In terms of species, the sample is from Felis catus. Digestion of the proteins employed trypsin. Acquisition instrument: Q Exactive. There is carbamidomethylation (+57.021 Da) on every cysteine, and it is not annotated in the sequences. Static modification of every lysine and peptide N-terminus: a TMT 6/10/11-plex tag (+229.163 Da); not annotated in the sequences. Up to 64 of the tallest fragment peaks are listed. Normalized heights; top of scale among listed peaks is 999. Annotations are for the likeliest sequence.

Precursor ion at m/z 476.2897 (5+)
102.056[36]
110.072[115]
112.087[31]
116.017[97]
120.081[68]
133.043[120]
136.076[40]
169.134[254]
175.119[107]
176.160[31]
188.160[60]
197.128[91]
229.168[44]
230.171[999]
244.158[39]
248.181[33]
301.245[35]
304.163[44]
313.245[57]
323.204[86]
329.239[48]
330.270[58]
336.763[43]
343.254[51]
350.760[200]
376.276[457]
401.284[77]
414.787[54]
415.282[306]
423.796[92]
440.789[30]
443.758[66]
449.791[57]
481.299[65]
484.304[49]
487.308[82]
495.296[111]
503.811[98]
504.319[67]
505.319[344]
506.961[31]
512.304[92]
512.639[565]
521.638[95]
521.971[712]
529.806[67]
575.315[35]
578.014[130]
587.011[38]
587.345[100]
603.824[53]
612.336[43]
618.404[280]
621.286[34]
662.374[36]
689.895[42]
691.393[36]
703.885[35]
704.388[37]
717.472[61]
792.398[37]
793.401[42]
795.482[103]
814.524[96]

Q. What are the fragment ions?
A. 376.276 (y(1)); 505.319 (y(2)); 618.404 (y(3)); 717.472 (y(4)); 814.524 (y(5)); 343.254 (b(1)); 350.760 (b(2)^2+); 415.282 (b(3)^2+); 495.296 (b(4)^2+); 575.315 (b(5)^2+); 603.824 (b(6)^2+); 521.971 (b(7)^3+); 587.345 (b(9)^3+); 487.308 (y(2)-18); 244.158 (y(2)-18^2+); 102.056 (E immonium); 133.043 (C(cam) immonium); 230.171 (intact tag)

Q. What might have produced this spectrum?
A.
#1 LKECCGKPVLEK | high, 99%